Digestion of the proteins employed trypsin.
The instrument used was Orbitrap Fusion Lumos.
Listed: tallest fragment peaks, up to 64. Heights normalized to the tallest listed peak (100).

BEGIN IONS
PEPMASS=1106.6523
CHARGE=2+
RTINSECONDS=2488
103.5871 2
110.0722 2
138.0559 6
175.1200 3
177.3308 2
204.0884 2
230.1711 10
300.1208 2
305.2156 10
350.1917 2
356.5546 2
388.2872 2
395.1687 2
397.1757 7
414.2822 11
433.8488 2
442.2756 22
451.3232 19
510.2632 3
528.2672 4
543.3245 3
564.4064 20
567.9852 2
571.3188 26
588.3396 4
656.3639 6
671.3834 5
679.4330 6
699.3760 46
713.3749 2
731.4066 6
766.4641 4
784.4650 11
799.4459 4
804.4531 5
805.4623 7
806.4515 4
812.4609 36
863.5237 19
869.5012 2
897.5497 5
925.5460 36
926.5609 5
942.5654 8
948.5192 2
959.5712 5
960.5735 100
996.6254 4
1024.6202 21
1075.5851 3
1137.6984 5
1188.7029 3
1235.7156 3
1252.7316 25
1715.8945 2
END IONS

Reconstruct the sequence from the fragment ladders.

Precursor record: m/z 1106.6523 | charge 2+ | neutral mass 2211.290 Da.

y ladder, read from the C-terminal end, beginning with water plus a proton (19.018):
y1 451.3232: +432.3054 = K(+304.21)
y2 564.4064: +113.0832 = L/I
y3 679.4330: +115.0266 = D
y4 766.4641: +87.0311 = S
y5 863.5237: +97.0596 = P
y6 960.5735: +97.0498 = P
y7 1075.5851: +115.0116 = D
How far from the last y ion to MH+? 1136.71 = a stretch of undetermined residues

b series (read from the N-terminus; start 1.007, a proton):
b1 442.2756: +441.2683 = H with the terminal +304.21
b2 571.3188: +129.0432 = E
b3 699.3760: +128.0572 = Q
b4 812.4609: +113.0849 = L/I
b5 925.5460: +113.0851 = L/I
b6 1024.6202: +99.0742 = V
b7 1137.6984: +113.0782 = L/I
b8 1252.7316: +115.0332 = D

[+304.2071]-HEQILVLDPPSDLK[+304.2071] is the matched peptide, and its calculated mass is 2211.276 Da. Telling L from I takes more than these masses.

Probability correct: 0.99
Fragment assignments: y6+ = 960.57, b3+ = 699.38, b4+ = 812.46, b5+ = 925.55, b2+ = 571.32, b8+ = 1252.73, b1+ = 442.28, b6+ = 1024.62, y2+ = 564.41, y5+ = 863.52, y1+ = 451.32, a4+ = 784.47, a1+ = 414.28, intact tag = 305.22, y6-H2O+ = 942.57, DPPS internal = 397.18, y3+ = 679.43, a3+ = 671.38, b7+ = 1137.70, a5+ = 897.55, a6+ = 996.63, y4+ = 766.46, a2+ = 543.32, b8-NH3+ = 1235.72, y7+ = 1075.59, PSD internal = 300.12, immonium H = 110.07